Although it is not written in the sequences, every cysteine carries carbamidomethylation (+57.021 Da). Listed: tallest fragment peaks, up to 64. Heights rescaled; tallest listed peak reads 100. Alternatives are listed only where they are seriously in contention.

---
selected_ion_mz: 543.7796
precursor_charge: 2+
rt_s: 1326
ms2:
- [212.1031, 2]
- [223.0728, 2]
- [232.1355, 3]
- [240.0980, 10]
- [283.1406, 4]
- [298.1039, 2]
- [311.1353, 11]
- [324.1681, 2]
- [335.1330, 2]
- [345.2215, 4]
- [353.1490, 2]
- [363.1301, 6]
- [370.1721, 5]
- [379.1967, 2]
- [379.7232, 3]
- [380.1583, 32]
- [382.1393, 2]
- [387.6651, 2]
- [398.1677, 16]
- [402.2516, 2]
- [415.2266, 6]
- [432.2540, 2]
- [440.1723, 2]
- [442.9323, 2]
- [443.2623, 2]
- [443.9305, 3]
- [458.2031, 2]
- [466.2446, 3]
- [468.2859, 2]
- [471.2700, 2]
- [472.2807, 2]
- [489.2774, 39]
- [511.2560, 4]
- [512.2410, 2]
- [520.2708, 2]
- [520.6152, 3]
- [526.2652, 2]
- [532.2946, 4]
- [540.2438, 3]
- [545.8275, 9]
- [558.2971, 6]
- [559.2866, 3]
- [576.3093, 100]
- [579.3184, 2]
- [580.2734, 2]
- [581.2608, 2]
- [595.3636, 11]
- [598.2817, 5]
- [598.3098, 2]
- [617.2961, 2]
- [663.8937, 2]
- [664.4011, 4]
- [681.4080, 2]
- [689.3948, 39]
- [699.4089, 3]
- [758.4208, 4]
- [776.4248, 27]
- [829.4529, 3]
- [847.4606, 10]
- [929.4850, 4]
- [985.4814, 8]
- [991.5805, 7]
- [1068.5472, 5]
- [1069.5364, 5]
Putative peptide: [-18.0106]-EQASLSGSIGR 75%
Precursor neutral mass: 1085.545 Da
Fragment assignments:
mz,ion
212.1031,a2
223.0728,b2-NH3
240.0980,b2
283.1406,a3
311.1353,b3
345.2215,y3
370.1721,a4
380.1583,b4-H2O
398.1677,b4
415.2266,y4-NH3
432.2540,y4
471.2700,y5-H2O
489.2774,y5
511.2560,b5
558.2971,y6-H2O
559.2866,y6-NH3
576.3093,y6
580.2734,b6-H2O
581.2608,b6-NH3
598.2817,b6
689.3948,y7
758.4208,y8-H2O
776.4248,y8
829.4529,y9-H2O
847.4606,y9

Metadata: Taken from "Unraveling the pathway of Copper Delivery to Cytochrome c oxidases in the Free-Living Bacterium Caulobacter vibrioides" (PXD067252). The biological source of the sample is Caulobacter vibrioides NA1000. Experimental condition: strain: NA1000; material: whole cells. Digestion enzyme: trypsin. Measurements were performed with timsTOF Pro as the instrument.